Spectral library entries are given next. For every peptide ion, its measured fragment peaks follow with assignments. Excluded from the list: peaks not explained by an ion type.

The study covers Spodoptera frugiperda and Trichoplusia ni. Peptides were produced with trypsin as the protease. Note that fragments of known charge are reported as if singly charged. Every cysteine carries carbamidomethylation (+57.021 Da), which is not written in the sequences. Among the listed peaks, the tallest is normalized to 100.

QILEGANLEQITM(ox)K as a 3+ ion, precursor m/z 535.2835
m/z 878.471: 18 y7;
m/z 822.440: 27 b8-NH3;
m/z 765.381: 84 y6;
m/z 747.370: 32 y6-H2O;
m/z 726.377: 88 b7;
m/z 709.358: 37 b7-NH3;
m/z 708.368: 39 b7-H2O;
m/z 701.384: 44 y6-CH4SO;
m/z 636.340: 86 y5;
m/z 619.313: 55 y5-NH3;
m/z 618.331: 38 y5-H2O;
m/z 612.336: 40 b6;
m/z 572.342: 39 y5-CH4SO;
m/z 541.299: 24 b5;
m/z 523.286: 23 b5-H2O;
m/z 508.282: 49 y4;
m/z 395.196: 100 y3;
m/z 338.206: 21 b3-NH3;
m/z 331.198: 27 y3-CH4SO;
m/z 294.149: 31 y2;
m/z 242.150: 19 b2;
m/z 214.156: 28 a2;
m/z 147.113: 63 y1;
m/z 130.087: 24 y1-NH3;
m/z 129.103: 28 y1-H2O
Estimated confidence: 0.99

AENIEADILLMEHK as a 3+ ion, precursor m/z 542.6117
m/z 1198.619: 100 y10;
m/z 1180.614: 8 y10-H2O;
m/z 1069.573: 71 y9;
m/z 998.535: 40 y8;
m/z 883.507: 25 y7;
m/z 770.423: 80 y6;
m/z 743.329: 9 b7;
m/z 657.339: 76 y5;
m/z 599.817: 23 y10++;
m/z 590.801: 10 y10-H2O++;
m/z 544.255: 49 y4;
m/z 433.740: 22 y7-NH3++;
m/z 395.205: 9 y3-H2O;
m/z 315.129: 26 b3;
m/z 284.171: 38 y2;
m/z 266.162: 9 y2-H2O;
m/z 243.133: 7 int IE;
m/z 228.134: 31 int NI;
m/z 227.174: 7 int IL;
m/z 215.138: 9 int IE-CO;
m/z 201.087: 57 b2;
m/z 200.140: 82 int NI-CO;
m/z 173.092: 99 a2;
m/z 147.113: 8 y1
Estimated confidence: 0.99

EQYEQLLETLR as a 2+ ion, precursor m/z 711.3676
m/z 1164.632: 100 y9;
m/z 1001.563: 45 y8;
m/z 872.521: 57 y7;
m/z 744.464: 32 y6;
m/z 631.380: 37 y5;
m/z 518.295: 30 y4;
m/z 421.171: 8 b3;
m/z 403.161: 24 b3-H2O;
m/z 389.250: 9 y3;
m/z 293.115: 11 int YE;
m/z 288.204: 7 y2;
m/z 258.108: 26 b2;
m/z 240.098: 21 b2-H2O;
m/z 175.119: 9 y1;
m/z 136.076: 34 immonium Y
Estimated confidence: 0.99

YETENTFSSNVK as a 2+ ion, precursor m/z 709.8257
m/z 1126.546: 100 y10;
m/z 1109.519: 13 y10-NH3;
m/z 896.450: 44 y8;
m/z 782.402: 11 y7;
m/z 681.350: 27 y6;
m/z 534.289: 40 y5;
m/z 293.114: 47 b2;
m/z 265.118: 66 a2;
m/z 231.099: 10 int ET;
m/z 147.113: 10 y1;
m/z 136.076: 80 immonium Y
Estimated confidence: 0.99

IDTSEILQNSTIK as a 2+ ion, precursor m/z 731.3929
m/z 1348.694: 32 y12;
m/z 1233.668: 20 y11;
m/z 1132.626: 44 y10;
m/z 1045.592: 40 y9;
m/z 1028.565: 4 y9-NH3;
m/z 916.546: 81 y8;
m/z 899.530: 4 y8-NH3;
m/z 803.463: 100 y7;
m/z 690.380: 45 y6;
m/z 673.356: 12 y6-NH3;
m/z 672.367: 5 y6-H2O;
m/z 641.311: 5 b6-H2O;
m/z 562.322: 27 y5;
m/z 546.240: 15 b5;
m/z 528.233: 14 b5-H2O;
m/z 518.243: 5 a5;
m/z 448.279: 12 y4;
m/z 433.159: 13 int DTSE;
m/z 361.245: 4 y3;
m/z 330.168: 19 b3;
m/z 318.130: 6 int TSE;
m/z 312.157: 5 b3-H2O;
m/z 300.121: 11 int TSE-H2O;
m/z 260.197: 10 y2;
m/z 243.134: 9 int EI;
m/z 229.119: 43 b2;
m/z 227.175: 6 int IL;
m/z 217.082: 10 int DT;
m/z 215.139: 12 int TI;
m/z 201.124: 21 a2;
m/z 199.180: 4 int IL-CO;
m/z 189.087: 5 int TS;
m/z 171.076: 6 int TS-H2O;
m/z 147.113: 9 y1;
m/z 130.086: 5 y1-NH3;
m/z 129.102: 3 y1-H2O
Estimated confidence: 0.99